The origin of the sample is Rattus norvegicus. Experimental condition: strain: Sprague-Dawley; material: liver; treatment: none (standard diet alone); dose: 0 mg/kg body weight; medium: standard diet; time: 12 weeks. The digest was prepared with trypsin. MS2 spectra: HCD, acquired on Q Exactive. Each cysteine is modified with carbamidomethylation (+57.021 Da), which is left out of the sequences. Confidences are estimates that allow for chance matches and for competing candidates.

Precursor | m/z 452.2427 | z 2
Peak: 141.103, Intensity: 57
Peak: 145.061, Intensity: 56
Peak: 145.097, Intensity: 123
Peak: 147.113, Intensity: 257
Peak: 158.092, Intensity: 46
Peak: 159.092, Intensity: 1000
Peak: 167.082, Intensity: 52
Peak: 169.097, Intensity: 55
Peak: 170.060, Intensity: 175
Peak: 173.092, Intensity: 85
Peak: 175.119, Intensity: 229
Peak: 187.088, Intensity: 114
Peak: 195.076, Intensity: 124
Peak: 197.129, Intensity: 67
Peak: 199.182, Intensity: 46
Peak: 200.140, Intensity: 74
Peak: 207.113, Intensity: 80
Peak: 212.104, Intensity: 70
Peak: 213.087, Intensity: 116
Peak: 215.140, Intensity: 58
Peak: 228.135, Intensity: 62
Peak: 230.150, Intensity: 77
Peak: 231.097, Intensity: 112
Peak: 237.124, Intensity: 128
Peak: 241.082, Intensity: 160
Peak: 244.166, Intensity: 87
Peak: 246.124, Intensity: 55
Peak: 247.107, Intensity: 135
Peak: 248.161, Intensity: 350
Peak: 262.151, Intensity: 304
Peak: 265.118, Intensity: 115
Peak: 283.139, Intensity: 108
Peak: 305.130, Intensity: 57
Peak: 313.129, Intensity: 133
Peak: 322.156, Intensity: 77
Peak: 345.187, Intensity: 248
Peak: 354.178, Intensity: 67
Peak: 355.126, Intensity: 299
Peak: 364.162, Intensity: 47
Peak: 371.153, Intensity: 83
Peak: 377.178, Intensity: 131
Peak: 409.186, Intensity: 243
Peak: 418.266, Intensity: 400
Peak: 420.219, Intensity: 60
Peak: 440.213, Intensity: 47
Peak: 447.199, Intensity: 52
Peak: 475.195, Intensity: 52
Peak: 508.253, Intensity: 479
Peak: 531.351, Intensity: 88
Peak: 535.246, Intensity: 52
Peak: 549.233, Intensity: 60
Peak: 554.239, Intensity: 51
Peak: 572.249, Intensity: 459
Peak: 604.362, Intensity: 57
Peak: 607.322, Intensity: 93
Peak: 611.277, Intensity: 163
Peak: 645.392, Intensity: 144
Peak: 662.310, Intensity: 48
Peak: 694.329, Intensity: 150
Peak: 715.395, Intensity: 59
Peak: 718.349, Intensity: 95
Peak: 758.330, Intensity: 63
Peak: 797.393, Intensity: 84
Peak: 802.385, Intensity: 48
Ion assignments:
| m/z | ion |
|---|---|
| 147.113 | y1+ |
| 248.161 | y2+ |
| 418.266 | y4+ |
| 531.351 | y5+ |
| 645.392 | y6+ |
| 230.150 | y2-H2O+ |
| 241.082 | b2-H2O+ |
| 355.126 | b3-H2O+ |
| 231.097 | a2+ |
Likeliest peptide: EENLGITK
Certainty: 0.99
Mods: none; Chemical formula: C38H66N10O15; Source protein: Solute carrier organic anion transporter family member 1A1 (Slco1a1, P46720); Position in protein: 296-303; Measured neutral mass: 902.471 Da; Order not shown by the fragments: G5-I6